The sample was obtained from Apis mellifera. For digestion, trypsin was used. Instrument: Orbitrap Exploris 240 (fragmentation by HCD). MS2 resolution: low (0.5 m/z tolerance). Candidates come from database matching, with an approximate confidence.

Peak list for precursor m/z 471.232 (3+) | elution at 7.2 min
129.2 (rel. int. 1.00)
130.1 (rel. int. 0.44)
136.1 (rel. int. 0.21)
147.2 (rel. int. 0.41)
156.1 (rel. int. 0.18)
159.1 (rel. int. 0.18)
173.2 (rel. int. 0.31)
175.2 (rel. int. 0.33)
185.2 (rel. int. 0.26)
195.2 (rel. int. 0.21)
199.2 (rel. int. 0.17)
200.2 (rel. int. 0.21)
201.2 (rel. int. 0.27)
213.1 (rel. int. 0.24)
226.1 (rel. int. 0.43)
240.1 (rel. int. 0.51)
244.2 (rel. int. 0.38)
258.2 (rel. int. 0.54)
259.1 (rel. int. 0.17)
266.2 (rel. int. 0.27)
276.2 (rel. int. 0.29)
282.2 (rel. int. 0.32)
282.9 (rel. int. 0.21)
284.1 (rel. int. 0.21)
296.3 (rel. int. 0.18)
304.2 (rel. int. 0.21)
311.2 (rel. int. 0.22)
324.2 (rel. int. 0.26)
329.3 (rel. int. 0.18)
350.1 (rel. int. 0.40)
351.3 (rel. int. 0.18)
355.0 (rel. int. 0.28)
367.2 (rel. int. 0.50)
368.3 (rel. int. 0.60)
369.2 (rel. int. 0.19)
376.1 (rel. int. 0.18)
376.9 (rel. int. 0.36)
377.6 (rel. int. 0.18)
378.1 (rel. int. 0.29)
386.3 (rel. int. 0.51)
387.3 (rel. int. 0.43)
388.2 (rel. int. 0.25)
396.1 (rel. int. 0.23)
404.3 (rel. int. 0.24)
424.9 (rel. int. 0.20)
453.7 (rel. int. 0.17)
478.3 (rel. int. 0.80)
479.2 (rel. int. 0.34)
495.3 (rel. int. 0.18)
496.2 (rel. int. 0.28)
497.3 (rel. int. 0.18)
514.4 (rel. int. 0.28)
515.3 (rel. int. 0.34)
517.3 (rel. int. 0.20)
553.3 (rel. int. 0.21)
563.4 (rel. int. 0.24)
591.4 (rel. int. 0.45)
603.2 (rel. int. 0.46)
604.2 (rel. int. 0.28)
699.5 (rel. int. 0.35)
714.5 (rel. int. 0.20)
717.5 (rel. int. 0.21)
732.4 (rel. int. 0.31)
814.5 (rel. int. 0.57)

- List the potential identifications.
  ETHQIAEAQQEK [confident]

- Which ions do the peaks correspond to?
  129.2 -> y(1)-18, 147.2 -> y(1), 213.1 -> b(2)-18, 276.2 -> y(2), 368.3 -> b(3), 369.2 -> b(3) M+1, 404.3 -> y(3), 496.2 -> b(4), 591.4 -> y(10)(2+), 603.2 -> y(5), 732.4 -> y(6)

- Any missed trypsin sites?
  None present.